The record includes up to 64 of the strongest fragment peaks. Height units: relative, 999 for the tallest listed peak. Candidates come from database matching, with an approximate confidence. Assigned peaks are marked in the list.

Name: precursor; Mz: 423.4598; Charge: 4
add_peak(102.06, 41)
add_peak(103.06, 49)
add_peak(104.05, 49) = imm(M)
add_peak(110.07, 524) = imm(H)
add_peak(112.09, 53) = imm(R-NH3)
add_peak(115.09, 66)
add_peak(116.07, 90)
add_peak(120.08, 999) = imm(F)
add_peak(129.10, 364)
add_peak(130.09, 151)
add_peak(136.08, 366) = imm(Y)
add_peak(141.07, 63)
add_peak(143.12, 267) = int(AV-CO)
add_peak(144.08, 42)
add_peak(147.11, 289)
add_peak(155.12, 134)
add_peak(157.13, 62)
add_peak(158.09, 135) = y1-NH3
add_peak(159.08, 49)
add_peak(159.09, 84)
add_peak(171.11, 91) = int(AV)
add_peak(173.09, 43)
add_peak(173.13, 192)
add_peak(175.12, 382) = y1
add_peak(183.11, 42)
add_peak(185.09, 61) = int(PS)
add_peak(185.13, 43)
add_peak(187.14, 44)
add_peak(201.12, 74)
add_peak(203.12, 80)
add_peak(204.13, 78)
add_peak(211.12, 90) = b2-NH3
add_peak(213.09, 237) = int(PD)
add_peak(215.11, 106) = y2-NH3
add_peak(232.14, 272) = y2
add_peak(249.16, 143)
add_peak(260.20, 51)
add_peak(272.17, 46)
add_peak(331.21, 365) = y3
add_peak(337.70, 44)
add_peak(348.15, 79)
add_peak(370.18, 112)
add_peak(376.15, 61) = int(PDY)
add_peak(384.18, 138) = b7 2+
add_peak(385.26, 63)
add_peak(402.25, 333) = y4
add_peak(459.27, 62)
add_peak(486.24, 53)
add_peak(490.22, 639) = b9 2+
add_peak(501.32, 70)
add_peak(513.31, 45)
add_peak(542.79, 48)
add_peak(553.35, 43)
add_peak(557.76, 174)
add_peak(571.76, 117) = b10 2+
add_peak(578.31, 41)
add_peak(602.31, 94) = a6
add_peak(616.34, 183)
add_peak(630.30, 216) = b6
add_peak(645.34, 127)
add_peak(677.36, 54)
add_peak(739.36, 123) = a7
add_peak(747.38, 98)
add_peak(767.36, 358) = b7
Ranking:
* ARPSSMHPDYFAVGR | 0.99
Mods: none
Molecular formula: C74H111N23O21S
Calculated mass: 1689.8046 Da
Precursor error: +3.3 ppm
Explained intensity: 63%
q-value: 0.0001
Neutral mass: 1689.810 Da
Order not fixed by the main ion series: A1-M6, P8-D9

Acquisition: Sample origin: Neurospora crassa. Sample conditions: strain: FGSC 2489; genotype: wild type; medium: Vogel's salts, pre-grown on 2% sucrose; treatment: glucomannodextrins; dose: 2 mM; time: 2 minute. The digesting enzyme was trypsin. Mass spectrometer: Q Exactive.